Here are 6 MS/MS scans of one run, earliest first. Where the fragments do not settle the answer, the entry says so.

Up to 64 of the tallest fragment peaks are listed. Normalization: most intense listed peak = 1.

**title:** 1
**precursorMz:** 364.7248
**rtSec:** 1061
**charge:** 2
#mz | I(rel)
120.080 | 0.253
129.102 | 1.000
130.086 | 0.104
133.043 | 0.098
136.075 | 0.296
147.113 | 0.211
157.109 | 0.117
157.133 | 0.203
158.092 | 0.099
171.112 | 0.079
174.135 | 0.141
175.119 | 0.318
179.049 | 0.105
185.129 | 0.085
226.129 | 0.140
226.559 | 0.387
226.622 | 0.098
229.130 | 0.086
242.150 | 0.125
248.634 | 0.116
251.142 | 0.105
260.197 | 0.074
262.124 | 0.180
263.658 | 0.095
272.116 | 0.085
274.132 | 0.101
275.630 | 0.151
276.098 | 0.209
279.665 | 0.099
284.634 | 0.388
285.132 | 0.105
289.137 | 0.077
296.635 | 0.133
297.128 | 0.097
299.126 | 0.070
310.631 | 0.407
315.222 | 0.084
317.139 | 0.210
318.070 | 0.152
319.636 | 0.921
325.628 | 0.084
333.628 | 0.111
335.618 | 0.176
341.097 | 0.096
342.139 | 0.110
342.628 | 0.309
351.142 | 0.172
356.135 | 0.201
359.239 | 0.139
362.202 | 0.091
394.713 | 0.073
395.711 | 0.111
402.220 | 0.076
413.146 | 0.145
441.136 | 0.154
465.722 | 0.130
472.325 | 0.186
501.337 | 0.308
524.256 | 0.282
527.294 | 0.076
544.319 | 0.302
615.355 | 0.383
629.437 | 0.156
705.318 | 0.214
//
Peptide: unknown

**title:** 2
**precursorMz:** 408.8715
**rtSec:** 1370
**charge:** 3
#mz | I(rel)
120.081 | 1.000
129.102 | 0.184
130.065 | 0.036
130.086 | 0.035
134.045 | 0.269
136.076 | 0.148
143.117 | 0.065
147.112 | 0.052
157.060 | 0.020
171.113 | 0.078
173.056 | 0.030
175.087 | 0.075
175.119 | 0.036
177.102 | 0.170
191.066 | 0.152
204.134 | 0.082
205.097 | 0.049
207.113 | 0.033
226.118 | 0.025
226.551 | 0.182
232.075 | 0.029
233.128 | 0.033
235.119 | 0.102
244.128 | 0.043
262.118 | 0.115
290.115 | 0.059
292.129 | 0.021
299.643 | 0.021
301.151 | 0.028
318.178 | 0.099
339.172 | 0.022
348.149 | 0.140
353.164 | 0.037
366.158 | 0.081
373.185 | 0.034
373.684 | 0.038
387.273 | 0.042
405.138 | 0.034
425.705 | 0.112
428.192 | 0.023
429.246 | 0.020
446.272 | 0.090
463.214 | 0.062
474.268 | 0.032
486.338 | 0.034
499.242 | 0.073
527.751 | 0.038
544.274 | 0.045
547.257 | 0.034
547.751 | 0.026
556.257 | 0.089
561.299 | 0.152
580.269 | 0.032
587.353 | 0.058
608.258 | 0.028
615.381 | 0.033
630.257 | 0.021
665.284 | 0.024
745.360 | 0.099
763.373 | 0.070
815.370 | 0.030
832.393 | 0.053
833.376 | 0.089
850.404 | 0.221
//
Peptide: unassigned

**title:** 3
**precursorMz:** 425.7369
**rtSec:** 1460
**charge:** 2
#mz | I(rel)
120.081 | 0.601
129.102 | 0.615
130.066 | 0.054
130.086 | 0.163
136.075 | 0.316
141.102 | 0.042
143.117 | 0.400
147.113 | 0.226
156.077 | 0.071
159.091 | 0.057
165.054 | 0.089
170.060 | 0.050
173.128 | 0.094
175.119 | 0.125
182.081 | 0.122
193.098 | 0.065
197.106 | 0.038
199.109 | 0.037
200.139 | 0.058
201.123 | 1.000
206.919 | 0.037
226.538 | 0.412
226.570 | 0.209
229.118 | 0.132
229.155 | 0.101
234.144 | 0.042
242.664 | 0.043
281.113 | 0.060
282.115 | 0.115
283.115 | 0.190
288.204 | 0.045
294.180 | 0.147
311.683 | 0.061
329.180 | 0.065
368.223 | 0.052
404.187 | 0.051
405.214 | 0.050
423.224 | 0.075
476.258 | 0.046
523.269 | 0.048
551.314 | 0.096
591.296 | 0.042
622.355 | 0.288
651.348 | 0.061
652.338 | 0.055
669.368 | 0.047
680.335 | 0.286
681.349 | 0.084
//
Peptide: DIAKEFK
Conf.: 95%
Chemical formula: C39H63N9O12; Cleavages seen: 6 of 6; Stretches of unproven order: none
Peak annotations:
- imm(F), 120.081
- y1-H2O+, 129.102
- y1-NH3+, 130.086
- y1+, 147.113
- internal-AK, 200.139
- a2+, 201.123
- b2+, 229.118
- y2+, 294.180
- y5++, 311.683
- internal-AKE, 329.180
- y6++, 368.223
- y3-H2O+, 405.214
- y3+, 423.224
- y4+, 551.314
- y5+, 622.355

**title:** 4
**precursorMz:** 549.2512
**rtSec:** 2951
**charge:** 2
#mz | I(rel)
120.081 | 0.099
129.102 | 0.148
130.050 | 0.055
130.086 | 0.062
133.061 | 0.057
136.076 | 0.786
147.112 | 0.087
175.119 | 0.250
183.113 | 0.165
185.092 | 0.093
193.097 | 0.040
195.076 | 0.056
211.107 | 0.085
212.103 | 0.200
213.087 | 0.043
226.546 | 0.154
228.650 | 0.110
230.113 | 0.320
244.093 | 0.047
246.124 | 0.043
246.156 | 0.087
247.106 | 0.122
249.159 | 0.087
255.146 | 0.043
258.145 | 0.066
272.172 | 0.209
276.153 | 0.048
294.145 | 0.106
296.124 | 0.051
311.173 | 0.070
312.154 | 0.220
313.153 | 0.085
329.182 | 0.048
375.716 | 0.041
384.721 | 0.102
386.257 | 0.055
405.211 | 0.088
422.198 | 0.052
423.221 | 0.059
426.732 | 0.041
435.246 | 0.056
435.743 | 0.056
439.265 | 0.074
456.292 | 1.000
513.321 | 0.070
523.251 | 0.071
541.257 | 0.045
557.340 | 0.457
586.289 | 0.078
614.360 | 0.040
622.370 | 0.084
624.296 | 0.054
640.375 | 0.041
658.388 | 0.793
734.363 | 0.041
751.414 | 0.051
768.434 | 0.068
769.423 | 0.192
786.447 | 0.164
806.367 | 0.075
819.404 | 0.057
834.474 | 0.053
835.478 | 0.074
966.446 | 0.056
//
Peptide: QYGYYFEK
Conf.: 90%
Chemical formula: C54H68N10O15; Cleavages seen: 5 of 7; Stretches of unproven order: Q1-Y2, G3-Y4
Peak annotations:
- imm(F), 120.081
- y1-H2O+, 129.102
- y1-NH3+, 130.086
- imm(Y), 136.076
- y1+, 147.112
- y2-H2O+, 258.145
- y2+, 276.153
- y3-H2O+, 405.211
- y3+, 423.221
- y4+, 586.289
- y6+, 806.367

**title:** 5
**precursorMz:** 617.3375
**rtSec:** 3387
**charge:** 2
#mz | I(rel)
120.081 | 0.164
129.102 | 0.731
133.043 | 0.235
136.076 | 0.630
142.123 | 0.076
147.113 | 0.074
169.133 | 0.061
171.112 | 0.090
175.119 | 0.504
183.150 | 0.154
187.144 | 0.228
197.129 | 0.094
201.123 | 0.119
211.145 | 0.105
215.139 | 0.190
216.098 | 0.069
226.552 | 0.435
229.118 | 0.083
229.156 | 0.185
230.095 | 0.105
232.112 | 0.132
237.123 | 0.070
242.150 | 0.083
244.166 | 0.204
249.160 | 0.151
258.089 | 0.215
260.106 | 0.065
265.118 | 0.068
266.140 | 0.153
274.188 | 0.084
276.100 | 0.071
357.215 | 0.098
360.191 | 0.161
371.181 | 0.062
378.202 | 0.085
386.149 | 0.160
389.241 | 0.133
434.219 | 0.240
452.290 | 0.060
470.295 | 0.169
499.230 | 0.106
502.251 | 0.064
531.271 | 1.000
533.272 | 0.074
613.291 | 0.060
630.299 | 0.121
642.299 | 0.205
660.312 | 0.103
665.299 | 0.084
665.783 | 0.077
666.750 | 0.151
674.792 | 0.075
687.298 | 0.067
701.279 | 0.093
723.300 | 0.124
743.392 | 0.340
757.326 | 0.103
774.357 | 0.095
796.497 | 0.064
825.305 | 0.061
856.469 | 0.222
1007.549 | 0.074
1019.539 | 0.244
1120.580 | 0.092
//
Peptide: LTYILQEEPK
Conf.: 99%
Chemical formula: C57H92N12O18; Cleavages seen: 8 of 9; Stretches of unproven order: none
Peak annotations:
- y1-H2O+, 129.102
- imm(Y), 136.076
- y1+, 147.113
- a2+, 187.144
- b2-H2O+, 197.129
- b2+, 215.139
- y2+, 244.166
- b3-H2O+, 360.191
- b3+, 378.202
- y4+, 502.251
- y5-NH3+, 613.291
- y5+, 630.299
- y6+, 743.392
- y7+, 856.469
- y8+, 1019.539
- y9+, 1120.580

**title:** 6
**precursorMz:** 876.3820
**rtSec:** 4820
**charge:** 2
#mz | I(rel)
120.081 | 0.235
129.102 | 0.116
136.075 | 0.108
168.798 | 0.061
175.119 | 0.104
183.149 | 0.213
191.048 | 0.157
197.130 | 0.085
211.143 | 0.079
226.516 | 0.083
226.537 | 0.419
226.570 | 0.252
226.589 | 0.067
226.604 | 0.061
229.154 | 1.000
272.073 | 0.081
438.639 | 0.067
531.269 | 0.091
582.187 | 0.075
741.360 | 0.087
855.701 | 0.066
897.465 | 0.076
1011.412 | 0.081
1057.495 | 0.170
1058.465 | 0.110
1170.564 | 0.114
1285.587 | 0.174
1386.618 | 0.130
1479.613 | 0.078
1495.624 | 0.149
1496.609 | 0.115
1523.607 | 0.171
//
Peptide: no reliable match

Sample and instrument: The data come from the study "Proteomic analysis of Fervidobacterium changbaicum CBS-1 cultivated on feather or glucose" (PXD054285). The sample comes from Fervidobacterium changbaicum. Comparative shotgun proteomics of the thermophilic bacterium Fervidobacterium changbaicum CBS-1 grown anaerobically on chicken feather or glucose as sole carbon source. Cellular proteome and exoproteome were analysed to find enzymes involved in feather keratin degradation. Conditions of this sample: strain: CBS-1; genome: CP026721. For digestion, trypsin was used. Tandem mass spectra were obtained on Orbitrap Exploris 480.